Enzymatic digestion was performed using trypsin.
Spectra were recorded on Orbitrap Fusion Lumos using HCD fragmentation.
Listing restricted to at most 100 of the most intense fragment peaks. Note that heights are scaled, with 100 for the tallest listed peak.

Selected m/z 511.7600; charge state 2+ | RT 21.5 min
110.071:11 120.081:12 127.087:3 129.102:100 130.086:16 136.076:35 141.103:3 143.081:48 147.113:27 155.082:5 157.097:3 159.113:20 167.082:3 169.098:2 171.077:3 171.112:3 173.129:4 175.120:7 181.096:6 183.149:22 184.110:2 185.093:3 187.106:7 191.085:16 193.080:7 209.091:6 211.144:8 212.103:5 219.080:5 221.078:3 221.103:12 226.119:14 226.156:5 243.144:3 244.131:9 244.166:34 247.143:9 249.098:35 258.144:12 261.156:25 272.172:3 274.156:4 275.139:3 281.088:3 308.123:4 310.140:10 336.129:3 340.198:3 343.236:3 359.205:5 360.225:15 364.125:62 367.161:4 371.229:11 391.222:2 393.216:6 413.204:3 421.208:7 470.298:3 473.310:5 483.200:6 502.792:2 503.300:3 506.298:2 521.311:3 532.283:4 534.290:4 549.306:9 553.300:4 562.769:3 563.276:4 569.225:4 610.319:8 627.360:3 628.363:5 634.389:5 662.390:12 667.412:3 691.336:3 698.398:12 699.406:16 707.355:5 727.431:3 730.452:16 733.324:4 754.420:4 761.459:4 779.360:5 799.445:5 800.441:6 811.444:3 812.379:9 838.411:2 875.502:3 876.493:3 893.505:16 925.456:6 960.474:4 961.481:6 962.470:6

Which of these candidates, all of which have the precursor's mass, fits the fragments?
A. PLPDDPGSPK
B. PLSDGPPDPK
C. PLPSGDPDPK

B, that is, PLSDGPPDPK. The matched b and y ions number 7 for A, 9 for B and 6 for C.

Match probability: 99%
Assigned peaks: 129.102 y(1)-H2O; 130.086 y(1)-NH3; 147.113 y(1); 183.149 a(2); 211.144 b(2); 226.156 y(2)-H2O; 244.166 y(2); 413.204 b(4); 553.300 y(5); 610.319 y(6); 779.360 b(8); 812.379 y(8); 925.456 y(9)